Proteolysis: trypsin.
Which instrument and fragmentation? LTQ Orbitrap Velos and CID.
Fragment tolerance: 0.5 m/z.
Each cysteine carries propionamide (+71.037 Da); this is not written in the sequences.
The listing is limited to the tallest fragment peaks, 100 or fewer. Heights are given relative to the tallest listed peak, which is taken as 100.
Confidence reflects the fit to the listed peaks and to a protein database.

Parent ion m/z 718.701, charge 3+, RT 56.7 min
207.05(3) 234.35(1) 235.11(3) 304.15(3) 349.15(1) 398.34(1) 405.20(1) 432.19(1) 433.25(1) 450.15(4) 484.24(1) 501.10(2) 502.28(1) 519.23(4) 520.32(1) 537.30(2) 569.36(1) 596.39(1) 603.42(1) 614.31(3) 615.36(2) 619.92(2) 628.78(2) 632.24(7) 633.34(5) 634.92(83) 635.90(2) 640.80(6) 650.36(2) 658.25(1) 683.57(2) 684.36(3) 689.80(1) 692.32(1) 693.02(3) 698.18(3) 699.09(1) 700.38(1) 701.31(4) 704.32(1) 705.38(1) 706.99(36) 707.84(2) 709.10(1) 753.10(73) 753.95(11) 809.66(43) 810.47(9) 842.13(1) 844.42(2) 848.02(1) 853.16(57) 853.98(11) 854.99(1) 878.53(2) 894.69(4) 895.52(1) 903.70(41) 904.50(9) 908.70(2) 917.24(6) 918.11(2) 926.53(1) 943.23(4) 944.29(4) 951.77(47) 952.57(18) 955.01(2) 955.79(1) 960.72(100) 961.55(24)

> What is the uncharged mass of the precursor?
2153.081 Da, calculated as (m/z − 1.00728) × 3.

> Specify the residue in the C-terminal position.
Arginine, i.e. R.

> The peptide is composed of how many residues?
19 residues in total.

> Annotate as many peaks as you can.
207.05,a2
235.11,b2
304.15,y2
450.15,b4
519.23,b5-H2O
520.32,b5-H2O isotope
632.24,b6-H2O
640.80,y17^3+
650.36,b6
753.10,y13^2+
809.66,y14^2+
853.16,y15^2+
903.70,y16^2+
960.72,y17^2+

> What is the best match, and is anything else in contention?
SFNTSLPVVMVTGYPKEER - almost certain, 99%

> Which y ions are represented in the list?
y2, y13, y14, y15, y16 and y17.

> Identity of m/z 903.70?
The ion y16^2+ gives the peak at m/z 903.70; it corresponds to the last 16 residues (TSLPVVMVTGYPKEER), charge 2+.

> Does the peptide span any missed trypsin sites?
1 skipped, after K16.